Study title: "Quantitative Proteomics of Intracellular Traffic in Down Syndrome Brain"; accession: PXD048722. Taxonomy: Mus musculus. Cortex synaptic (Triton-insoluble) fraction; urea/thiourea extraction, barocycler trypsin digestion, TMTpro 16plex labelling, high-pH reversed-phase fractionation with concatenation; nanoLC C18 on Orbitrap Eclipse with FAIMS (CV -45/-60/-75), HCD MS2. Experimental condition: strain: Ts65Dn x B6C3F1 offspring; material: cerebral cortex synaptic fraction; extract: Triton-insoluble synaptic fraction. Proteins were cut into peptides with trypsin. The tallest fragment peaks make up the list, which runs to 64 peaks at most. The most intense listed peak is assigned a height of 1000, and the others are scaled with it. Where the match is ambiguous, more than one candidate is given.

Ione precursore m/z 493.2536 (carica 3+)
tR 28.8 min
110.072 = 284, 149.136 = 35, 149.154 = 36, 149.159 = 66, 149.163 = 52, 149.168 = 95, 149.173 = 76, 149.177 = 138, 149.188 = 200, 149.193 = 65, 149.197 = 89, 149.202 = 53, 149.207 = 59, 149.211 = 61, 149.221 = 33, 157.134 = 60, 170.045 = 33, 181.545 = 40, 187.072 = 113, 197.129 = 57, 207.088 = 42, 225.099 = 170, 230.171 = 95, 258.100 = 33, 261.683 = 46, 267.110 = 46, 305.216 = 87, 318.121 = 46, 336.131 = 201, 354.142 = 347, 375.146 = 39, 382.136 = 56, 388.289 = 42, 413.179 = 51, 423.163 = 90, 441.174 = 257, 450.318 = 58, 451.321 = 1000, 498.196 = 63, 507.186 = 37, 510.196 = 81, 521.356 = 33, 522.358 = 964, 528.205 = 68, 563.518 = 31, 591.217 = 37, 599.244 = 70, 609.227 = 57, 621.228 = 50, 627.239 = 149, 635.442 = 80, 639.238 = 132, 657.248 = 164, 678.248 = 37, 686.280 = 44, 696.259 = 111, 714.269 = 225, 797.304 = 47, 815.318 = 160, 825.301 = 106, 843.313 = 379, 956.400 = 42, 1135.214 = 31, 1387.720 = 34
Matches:
#1 SEHSSEGELAK[+304.2071], 95%
Chemical formula: C55[13C]7H101N15[15N]2O24
Theoretical neutral mass: 1476.7381 Da
Share of listed intensity explained: 70%
Cleavages seen: 8 of 10
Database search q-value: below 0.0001
Organism: Mus musculus
Measured neutral mass: 1476.739 Da
Matched peaks:
ion	m/z
y1	451.321
y2	522.358
b8	843.313
b3	354.142
imm. H	110.072
b4	441.174
b7	714.269
b3-H2O	336.131
internal HS	225.099
b6	657.248
a8	815.318
b6-H2O	639.238
internal EG	187.072
b7-H2O	696.259
b8-H2O	825.301
b4-H2O	423.163
whole tag	305.216
b5-H2O	510.196
y3	635.442
b5	528.205
a4	413.179
y2(2+)	261.683
internal EH	267.110
a7	686.280
b9	956.400
internal HS-H2O	207.088